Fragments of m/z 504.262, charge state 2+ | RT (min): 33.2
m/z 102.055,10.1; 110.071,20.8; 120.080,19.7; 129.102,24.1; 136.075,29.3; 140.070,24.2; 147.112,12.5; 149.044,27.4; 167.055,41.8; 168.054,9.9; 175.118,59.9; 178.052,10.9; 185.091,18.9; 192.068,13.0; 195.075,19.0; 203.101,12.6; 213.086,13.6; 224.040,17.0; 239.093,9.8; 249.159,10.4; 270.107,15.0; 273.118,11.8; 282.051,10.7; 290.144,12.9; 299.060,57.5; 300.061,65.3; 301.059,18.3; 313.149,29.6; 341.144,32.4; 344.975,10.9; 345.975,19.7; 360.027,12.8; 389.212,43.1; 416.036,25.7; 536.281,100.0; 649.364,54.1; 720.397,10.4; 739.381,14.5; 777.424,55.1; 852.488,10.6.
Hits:
#1 ETGALFVDR | very strong
Chemical formula: C44H70N12O15
Calculated monoisotopic mass: 1006.5084 Da
Share of listed intensity explained: 44%
Neutral mass: 1006.509 Da
Order not shown by the fragments: E1-T2
Fragment ions: 102.055 a_1, 120.080 F immonium, 175.118 y_1, 203.101 a_2, 213.086 b_2-H2O, 270.107 b_3-H2O, 273.118 y_2-NH3, 290.144 y_2, 341.144 b_4-H2O, 389.212 y_3, 536.281 y_4, 649.364 y_5, 720.397 y_6, 777.424 y_7

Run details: Digestion protease: trypsin. Source instrument: Q Exactive HF.